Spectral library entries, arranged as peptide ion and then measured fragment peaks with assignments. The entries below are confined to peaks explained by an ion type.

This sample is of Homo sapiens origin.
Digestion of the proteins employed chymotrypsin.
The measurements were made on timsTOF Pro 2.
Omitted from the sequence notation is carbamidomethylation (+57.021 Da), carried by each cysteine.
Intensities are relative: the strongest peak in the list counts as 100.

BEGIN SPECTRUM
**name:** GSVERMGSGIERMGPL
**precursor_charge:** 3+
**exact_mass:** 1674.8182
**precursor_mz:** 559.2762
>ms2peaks
553.301 -> I=19 precursor-18(3+)
553.632 -> I=29 precursor-17(3+)
573.340 -> I=16 y5
630.336 -> I=21 b12(2+)
652.332 -> I=23 y12(2+)
660.324 -> I=17 b6
695.844 -> I=25 b13(2+)
702.376 -> I=100 y6
707.864 -> I=25 y13-18(2+)
715.851 -> I=11 b14-17(2+)
716.868 -> I=95 y13(2+)
724.356 -> I=63 b14(2+)
766.400 -> I=82 y14(2+)
815.448 -> I=12 y7
861.394 -> I=56 b9
872.468 -> I=15 y8
END SPECTRUM
Certainty: secure